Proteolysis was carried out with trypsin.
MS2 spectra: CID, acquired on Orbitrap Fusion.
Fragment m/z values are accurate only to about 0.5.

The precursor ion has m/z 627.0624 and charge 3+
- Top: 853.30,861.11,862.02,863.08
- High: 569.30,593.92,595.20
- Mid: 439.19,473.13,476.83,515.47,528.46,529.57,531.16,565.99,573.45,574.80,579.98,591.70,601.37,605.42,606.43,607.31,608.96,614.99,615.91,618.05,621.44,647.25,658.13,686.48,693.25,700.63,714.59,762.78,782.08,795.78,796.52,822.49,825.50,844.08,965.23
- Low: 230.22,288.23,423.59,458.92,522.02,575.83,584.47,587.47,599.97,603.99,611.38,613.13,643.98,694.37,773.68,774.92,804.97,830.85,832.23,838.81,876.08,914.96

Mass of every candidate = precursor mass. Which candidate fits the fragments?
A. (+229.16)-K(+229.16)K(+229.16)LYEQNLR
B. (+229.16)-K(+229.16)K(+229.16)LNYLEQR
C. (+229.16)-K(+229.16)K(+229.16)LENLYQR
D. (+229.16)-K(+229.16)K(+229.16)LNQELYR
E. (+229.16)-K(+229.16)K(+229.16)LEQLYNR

Option E. Ion types: b and y; matched: 9 for A, 6 for B, 8 for C, 8 for D and 11 for E.

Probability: 0.99
Marked peaks: b8^2 853.30, b4^2 593.92, b8^3 569.30, b6^2 714.59, b5^2 658.13, b2^2 473.13, p-H2O^3 621.44, b6^3 476.83, y5 693.25, y8^2 647.25, y6 822.49, y5 iso1 694.37, b1 587.47